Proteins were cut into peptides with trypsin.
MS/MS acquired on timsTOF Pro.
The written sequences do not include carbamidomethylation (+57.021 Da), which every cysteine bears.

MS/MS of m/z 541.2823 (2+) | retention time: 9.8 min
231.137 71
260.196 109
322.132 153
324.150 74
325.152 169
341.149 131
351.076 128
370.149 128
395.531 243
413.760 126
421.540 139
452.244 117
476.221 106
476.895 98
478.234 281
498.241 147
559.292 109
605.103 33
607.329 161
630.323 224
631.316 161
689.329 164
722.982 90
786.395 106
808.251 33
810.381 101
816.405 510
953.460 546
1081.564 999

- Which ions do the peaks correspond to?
  559.292 (y5), 630.323 (y6 +A), 816.405 (y7 +W), 953.460 (y8 +H), 452.244 (b3 +KHW), 810.381 (b7), 1081.564 (precursor)

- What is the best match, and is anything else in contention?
  KHWAESAPR (0.99)

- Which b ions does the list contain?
  b3 and b7.